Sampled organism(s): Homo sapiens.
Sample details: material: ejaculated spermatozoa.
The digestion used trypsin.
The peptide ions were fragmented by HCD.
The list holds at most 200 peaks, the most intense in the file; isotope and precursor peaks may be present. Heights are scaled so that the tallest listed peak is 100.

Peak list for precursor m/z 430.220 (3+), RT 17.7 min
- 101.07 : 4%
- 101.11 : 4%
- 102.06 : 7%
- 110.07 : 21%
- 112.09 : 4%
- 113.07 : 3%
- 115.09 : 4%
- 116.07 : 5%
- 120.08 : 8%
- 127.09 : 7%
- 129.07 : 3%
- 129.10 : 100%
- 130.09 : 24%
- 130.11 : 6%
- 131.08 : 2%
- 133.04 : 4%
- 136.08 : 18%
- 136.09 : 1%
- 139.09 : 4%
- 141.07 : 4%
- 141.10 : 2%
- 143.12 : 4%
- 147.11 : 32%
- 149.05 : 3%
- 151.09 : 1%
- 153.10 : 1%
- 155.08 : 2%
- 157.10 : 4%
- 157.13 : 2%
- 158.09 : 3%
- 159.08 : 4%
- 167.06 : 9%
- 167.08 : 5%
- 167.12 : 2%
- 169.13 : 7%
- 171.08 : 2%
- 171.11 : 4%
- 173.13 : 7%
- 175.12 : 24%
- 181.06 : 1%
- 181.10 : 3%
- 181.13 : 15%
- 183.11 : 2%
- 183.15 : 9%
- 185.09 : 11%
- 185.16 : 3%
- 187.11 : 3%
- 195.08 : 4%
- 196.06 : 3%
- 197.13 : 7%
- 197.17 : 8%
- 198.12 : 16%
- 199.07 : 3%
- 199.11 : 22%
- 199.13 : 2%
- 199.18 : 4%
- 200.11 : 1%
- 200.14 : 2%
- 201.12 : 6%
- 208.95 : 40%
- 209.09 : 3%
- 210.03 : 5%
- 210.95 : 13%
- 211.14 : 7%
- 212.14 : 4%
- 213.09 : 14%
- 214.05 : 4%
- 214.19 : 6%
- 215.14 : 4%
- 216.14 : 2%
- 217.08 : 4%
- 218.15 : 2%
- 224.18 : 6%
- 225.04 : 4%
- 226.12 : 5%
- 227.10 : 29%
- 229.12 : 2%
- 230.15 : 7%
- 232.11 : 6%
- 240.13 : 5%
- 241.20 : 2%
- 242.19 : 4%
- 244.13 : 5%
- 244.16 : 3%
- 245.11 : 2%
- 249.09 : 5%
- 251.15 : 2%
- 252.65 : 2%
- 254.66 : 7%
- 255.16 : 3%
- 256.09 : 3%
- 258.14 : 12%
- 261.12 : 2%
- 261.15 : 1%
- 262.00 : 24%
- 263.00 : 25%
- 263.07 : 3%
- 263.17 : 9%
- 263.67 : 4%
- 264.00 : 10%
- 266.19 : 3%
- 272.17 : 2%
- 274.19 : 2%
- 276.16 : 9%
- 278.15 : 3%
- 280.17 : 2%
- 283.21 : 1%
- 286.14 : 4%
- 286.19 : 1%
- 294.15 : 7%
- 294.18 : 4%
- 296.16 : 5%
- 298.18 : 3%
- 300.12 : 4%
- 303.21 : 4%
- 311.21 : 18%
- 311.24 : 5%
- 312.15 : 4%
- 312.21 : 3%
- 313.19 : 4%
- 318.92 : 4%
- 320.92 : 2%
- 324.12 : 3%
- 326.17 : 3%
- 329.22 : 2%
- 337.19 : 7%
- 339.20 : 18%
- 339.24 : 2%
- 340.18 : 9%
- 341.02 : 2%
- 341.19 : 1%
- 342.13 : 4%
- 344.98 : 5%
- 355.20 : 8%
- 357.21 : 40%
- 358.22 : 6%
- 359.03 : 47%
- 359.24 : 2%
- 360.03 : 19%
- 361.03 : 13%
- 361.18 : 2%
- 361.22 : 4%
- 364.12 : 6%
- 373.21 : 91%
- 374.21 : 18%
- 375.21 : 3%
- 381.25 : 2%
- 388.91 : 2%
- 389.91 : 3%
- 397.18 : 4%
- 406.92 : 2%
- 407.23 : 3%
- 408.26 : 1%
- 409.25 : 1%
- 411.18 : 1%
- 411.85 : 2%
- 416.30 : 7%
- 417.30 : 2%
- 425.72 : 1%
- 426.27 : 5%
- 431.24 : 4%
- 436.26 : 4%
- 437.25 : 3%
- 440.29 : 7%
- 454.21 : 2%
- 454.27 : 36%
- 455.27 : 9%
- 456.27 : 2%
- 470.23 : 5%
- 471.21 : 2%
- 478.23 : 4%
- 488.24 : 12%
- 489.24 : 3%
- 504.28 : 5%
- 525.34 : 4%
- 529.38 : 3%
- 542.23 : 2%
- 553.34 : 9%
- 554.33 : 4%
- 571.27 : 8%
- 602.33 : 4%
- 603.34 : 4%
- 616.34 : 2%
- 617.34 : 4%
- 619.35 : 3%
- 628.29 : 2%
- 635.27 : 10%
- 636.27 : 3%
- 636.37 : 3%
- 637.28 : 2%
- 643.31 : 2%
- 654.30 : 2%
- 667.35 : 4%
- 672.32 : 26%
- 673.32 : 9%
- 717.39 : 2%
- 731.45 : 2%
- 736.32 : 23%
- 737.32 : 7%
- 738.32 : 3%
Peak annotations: 147.11 y1 +K, 276.16 y2 +E, 373.21 y3 +P, 187.11 y3^2+, 488.24 y4 +D, 635.27 y5 +M[Oxidation], 736.32 y6 +T, 242.19 b2 +KI, 357.21 b3 +D, 454.27 b4 +P, 553.34 b5 +V, 129.10 y1-H2O, 130.09 y1-NH3, 258.14 y2-H2O, 355.20 y3-H2O, 470.23 y4-H2O, 471.21 y4-NH3, 571.27 y5-CH4SO, 672.32 y6-CH4SO, 224.18 b2-H2O, 339.20 b3-H2O, 340.18 b3-NH3, 436.26 b4-H2O, 636.37 b6-H2O, 101.11 a1, 214.19 a2, 329.22 a3, 426.27 a4, 525.34 a5, 280.17 int. PVT-H2O, 298.18 int. PVT, 312.15 int. DPV, 324.12 int. DPE-H2O, 326.17 int. IDP, 342.13 int. DPE, 364.12 int. TM[Oxidation]D, 102.06 immonium E, 130.11 y1-H2O 13C, 341.19 b3-NH3 13C, 358.22 b3 13C, 374.21 y3 13C, 375.21 y3 13C2, 455.27 b4 13C, 489.24 y4 13C, 636.27 y5 13C, 637.28 y5 13C2, 737.32 y6 13C, 738.32 y6 13C2
Proposed sequence: KIDPVTM[Oxidation]DPEK, confident
Modifications: oxidation on M7
Chemical formula: C55H93N13O20S
Calculated monoisotopic mass: 1287.6381 Da
Backbone bonds with an ion: 9 of 10
Protein: Dynein axonemal heavy chain 8 (DNAH8, Q96JB1)
Observed mass: 1287.638 Da
Order not fixed by the main ion series: K1-I2